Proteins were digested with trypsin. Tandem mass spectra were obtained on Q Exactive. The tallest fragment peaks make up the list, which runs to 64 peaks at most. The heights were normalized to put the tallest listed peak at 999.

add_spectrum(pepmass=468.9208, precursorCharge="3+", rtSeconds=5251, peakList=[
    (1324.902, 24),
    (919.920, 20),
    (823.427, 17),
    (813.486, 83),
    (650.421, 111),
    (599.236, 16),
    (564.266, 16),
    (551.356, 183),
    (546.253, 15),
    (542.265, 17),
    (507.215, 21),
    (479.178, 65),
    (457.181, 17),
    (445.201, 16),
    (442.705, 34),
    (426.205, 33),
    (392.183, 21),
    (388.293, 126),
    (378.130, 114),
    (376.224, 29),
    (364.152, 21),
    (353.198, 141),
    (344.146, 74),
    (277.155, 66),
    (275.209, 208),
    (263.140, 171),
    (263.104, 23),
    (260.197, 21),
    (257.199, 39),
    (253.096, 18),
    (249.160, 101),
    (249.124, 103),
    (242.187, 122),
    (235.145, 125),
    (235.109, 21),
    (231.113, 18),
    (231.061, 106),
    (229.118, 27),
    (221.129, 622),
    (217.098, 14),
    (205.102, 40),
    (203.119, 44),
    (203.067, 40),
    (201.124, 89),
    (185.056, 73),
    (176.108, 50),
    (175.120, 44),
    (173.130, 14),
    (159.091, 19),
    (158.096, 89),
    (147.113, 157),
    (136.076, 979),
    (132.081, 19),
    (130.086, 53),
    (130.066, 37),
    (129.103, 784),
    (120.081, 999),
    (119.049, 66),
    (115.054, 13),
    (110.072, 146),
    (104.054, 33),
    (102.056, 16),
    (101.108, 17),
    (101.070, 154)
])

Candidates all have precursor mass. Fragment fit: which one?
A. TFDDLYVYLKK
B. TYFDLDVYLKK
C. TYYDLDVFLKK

Best fit: A

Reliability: 99%
Annotation: 101.108 is Imm-K | 120.081 is Imm-F | 129.103 is y(1)-H2O | 130.086 is y(1)-NH3 | 136.076 is Imm-Y | 147.113 is y(1) | 201.124 is int. DL-CO | 203.067 is int. DD-CO | 221.129 is a(2) | 229.118 is int. DL | 231.061 is int. DD | 231.113 is b(2)-H2O | 235.109 is int. FD-CO | 235.145 is int. YV-CO | 242.187 is int. LK | 249.124 is b(2) | 249.160 is int. LY-CO | 257.199 is y(2)-H2O | 263.104 is int. FD | 263.140 is int. YV | 275.209 is y(2) | 277.155 is int. LY | 344.146 is int. DDL | 364.152 is b(3) | 376.224 is int. LYV | 378.130 is int. FDD | 388.293 is y(3) | 392.183 is int. DLY | 426.205 is int. YVY | 479.178 is b(4) | 551.356 is y(4) | 650.421 is y(5) | 813.486 is y(6)